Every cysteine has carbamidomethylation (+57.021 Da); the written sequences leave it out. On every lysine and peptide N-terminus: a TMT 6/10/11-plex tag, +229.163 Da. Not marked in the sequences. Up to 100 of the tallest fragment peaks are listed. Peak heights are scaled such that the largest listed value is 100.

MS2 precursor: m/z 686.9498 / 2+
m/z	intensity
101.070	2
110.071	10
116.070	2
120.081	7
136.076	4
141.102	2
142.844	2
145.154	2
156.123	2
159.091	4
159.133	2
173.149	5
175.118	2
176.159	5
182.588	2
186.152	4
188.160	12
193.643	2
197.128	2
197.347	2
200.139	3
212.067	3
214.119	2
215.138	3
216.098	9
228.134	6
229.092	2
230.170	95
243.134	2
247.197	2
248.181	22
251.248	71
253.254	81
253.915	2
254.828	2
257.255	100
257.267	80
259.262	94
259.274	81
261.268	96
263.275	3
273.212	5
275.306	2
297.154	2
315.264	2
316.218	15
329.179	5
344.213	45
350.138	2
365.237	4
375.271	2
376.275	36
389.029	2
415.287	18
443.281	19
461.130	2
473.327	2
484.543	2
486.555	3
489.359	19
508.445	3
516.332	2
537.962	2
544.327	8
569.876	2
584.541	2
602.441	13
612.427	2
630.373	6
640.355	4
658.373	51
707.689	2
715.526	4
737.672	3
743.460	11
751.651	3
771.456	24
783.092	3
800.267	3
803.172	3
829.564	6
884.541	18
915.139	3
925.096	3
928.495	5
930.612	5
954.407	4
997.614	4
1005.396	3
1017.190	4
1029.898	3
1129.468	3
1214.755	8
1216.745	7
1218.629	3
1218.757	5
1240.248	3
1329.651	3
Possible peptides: {"NVTNILIK": "very high, 99%"}
Mods: only the fixed ones; Elemental formula: C57[13C]8H115N13[15N]2O16; Calculated mass: 1371.8855 Da; Taxon: Mytilus galloprovincialis; Observed mass: 1371.885 Da
Ion assignments: 230.170 tag ion, 316.218 a1+, 329.179 internal TNI, 344.213 b1+, 376.275 y1+, 415.287 y5++, 443.281 b2+, 489.359 y2+, 516.332 a3+, 544.327 b3+, 602.441 y3+, 630.373 a4+, 640.355 b4-H2O+, 658.373 b4+, 715.526 y4+, 743.460 a5+, 771.456 b5+, 829.564 y5+, 884.541 b6+, 930.612 y6+, 997.614 b7+

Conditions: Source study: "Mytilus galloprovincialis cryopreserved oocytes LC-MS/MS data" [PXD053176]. Material from Mytilus galloprovincialis was analysed. Recorded for this sample: material: oocytes; multiplexed conditions: seawater control, DMSO 1.5 M, ethylene glycol 1.5 M, each cryoprotectant with flash freezing or monitored slow freezing; fraction: 8. Peptides were produced with trypsin as the protease. Data acquired on LTQ Orbitrap Elite.